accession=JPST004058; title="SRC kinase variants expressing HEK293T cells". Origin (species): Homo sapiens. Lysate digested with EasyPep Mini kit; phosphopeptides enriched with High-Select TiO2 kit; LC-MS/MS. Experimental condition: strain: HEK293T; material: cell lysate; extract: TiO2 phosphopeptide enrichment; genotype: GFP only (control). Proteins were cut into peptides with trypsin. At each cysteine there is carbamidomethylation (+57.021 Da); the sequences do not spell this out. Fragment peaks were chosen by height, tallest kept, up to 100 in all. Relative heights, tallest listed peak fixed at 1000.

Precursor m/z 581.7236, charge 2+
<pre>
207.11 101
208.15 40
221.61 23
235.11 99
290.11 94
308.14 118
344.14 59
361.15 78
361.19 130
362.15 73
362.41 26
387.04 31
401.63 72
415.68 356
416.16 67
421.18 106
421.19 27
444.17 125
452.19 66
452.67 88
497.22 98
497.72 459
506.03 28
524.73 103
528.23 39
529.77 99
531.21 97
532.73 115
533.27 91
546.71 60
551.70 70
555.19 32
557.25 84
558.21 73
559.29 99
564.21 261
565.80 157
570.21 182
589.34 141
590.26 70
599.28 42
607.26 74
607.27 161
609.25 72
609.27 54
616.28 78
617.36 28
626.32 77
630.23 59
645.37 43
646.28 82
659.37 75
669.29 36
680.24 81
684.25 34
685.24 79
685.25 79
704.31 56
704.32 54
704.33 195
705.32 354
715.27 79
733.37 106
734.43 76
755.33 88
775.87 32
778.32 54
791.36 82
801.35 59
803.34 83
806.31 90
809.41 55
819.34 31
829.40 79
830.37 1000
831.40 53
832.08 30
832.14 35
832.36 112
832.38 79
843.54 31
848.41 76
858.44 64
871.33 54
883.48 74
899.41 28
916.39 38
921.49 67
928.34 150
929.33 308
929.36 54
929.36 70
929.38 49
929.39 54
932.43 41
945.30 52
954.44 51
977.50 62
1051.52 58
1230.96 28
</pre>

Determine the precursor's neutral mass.
1161.433 Da; that is (m/z − 1.00728) times 2.

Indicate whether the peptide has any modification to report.
Yes, it is modified: phosphorylation on S4.

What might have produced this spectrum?
AYGS(+79.97)PWCNK (99%)

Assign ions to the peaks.
y3 421.19, y4 607.26, y5 704.32, y6 871.33, y7 928.34, b2 235.11, y5-17^2 344.14, y7-98 830.37, y7-98^2 415.68, y8-98^2 497.22, b4-98 361.15, a2 207.11, precursor-98^2 532.73, int. PWCN 558.21

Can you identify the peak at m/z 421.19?
m/z 421.19 is due to y3, that is, the last 3 residues (CNK), charge 1+.